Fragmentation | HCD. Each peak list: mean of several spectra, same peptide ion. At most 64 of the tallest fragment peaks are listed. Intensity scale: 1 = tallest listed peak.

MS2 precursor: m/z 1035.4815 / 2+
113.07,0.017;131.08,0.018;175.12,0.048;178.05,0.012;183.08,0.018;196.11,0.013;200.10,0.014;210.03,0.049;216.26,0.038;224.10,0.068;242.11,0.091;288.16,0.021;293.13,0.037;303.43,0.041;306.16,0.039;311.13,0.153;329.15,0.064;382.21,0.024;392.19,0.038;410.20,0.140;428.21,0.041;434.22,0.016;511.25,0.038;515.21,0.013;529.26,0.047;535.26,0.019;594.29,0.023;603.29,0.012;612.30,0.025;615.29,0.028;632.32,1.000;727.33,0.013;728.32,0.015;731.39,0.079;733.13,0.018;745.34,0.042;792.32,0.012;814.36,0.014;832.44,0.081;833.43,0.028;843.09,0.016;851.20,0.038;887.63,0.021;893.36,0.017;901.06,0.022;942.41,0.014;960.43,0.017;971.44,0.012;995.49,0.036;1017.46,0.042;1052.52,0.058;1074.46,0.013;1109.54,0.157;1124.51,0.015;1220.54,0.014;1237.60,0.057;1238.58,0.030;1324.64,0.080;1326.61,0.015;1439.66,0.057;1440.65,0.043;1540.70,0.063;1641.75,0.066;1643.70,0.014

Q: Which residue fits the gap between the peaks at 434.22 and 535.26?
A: Here the gap is 101.04, a match for threonine (T) with its residue mass of 101.05.

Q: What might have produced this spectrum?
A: AQS[Carbamyl]VTTDSQGGYTVPTQMR
ID confidence: 0.99

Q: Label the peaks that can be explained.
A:
- 632.32: y5
- 1109.54: y10
- 832.44: y7
- 1324.64: y12
- 731.39: y6
- 1641.75: y15
- 1540.70: y14
- 1052.52: y9
- 1237.60: y11
- 1439.66: y13
- 175.12: y1
- 1440.65: y13 M+1
- 306.16: y2
- 995.49: y8
- 615.29: y5-NH3
- 833.43: y7 M+1
- 535.26: y4
- 183.08: b2-NH3
- 434.22: y3
- 728.32: b7-H2O
- 1220.54: b12-H2O
- 200.10: b2

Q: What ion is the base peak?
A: Ion y5 is the peak at m/z 632.32: the last 5 residues (PTQMR), charge 1+.

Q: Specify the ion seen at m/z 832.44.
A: The peak at m/z 832.44 is assigned to y7, which represents the last 7 residues (TVPTQMR), charge 1+.

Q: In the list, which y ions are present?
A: y1, y2, y3, y4, y5, y6, y7, y8, y9, y10, y11, y12, y13, y14 and y15.